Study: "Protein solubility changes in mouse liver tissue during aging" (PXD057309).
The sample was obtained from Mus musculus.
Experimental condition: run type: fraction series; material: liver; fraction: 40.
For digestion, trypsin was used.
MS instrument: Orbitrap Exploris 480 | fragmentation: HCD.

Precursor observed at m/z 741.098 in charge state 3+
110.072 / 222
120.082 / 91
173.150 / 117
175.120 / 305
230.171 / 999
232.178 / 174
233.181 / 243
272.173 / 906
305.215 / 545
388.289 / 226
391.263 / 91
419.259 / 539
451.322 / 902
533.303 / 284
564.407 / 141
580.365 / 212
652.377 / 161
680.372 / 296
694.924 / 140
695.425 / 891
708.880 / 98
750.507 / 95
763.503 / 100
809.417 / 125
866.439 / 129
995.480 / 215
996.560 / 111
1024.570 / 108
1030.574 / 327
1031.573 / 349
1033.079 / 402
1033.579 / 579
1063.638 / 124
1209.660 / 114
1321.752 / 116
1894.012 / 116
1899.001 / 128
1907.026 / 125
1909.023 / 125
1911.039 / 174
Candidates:
- [TMTpro]-NNFEGEITK[TMTpro]EK[TMTpro]: confident, 99%
Mods: a TMTpro tag on the N-terminus, a TMTpro tag on K9 and a TMTpro tag on K11; Theoretical neutral mass: 2220.2572 Da; Matched intensity: 32%; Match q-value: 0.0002; Protein: Protein disulfide-isomerase (P4hb, P09103); Residues: 216-226; Observed mass: 2220.272 Da
Ions assigned:
110.072 / 222 [unknown]
120.082 / 91 [Imm-F]
173.150 / 117 [unknown]
175.120 / 305 [unknown]
230.171 / 999 [unknown]
232.178 / 174 [unknown]
233.181 / 243 [unknown]
272.173 / 906 [unknown]
305.215 / 545 [intact tag]
388.289 / 226 [unknown]
391.263 / 91 [a1]
419.259 / 539 [b1]
451.322 / 902 [y1]
533.303 / 284 [b2]
564.407 / 141 [unknown]
580.365 / 212 [y2]
652.377 / 161 [a3]
680.372 / 296 [b3]
694.924 / 140 [unknown]
695.425 / 891 [unknown]
708.880 / 98 [unknown]
750.507 / 95 [unknown]
763.503 / 100 [unknown]
809.417 / 125 [b4]
866.439 / 129 [b5]
995.480 / 215 [b6]
996.560 / 111 [unknown]
1024.570 / 108 [unknown]
1030.574 / 327 [unknown]
1031.573 / 349 [unknown]
1033.079 / 402 [unknown]
1033.579 / 579 [unknown]
1063.638 / 124 [unknown]
1209.660 / 114 [unknown]
1321.752 / 116 [unknown]
1894.012 / 116 [unknown]
1899.001 / 128 [unknown]
1907.026 / 125 [unknown]
1909.023 / 125 [unknown]
1911.039 / 174 [unknown]